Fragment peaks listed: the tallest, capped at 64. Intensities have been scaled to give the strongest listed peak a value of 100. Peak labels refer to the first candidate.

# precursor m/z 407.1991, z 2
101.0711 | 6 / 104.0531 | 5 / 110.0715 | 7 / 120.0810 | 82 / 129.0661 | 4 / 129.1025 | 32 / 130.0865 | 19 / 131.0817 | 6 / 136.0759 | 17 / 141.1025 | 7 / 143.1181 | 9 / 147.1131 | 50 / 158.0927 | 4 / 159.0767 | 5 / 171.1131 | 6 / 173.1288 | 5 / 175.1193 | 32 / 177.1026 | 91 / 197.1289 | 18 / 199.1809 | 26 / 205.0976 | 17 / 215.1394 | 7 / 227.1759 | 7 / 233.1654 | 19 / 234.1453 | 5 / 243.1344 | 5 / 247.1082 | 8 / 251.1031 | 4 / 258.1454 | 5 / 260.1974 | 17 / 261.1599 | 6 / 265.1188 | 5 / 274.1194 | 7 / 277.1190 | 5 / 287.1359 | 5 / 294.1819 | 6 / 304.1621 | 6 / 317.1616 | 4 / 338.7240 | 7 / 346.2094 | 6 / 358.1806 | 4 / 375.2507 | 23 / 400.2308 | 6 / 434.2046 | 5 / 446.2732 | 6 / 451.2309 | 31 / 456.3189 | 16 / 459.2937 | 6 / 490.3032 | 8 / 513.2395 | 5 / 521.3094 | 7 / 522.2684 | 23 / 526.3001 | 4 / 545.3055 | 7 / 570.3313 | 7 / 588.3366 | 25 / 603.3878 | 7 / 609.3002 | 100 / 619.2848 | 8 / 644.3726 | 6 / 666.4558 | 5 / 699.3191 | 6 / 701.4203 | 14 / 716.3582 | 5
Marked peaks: 175.1193 [y1], 304.1621 [y2], 451.2309 [y3], 522.2684 [y4], 609.3002 [y5], 205.0976 [b2], 158.0927 [y1-NH3], 287.1359 [y2-NH3], 434.2046 [y3-NH3], 274.1194 [b3-H2O], 177.1026 [a2], 131.0817 [int. SA-CO], 159.0767 [int. SA], 277.1190 [int. FE], 120.0810 [imm F]
Hits:
1. GFSAFER	99%
Modifications: none
Chemical formula: C37H52N10O11
Theoretical neutral mass: 812.3817 Da
Share of listed intensity explained: 46%
Bond coverage: 5 of 6
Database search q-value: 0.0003
From protein: Apoptosis antagonizing transcription factor (Aatf, A0A8C2LHT3)
Species: Cricetulus griseus
Precursor neutral mass: 812.384 Da

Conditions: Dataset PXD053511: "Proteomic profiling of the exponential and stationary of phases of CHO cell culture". Species sampled: Cricetulus griseus. Recorded for this sample: strain: CHO-K1GS (non-antibody producing); material: cell pellet; medium: CD FortiCHO with 4 mM L-glutamine; treatment: cycloheximide before harvest; dose: 100 µg/ml for 5 min; time: 96 h (exponential phase). Digestion: trypsin. Instrument: Orbitrap Eclipse; fragmentation: HCD.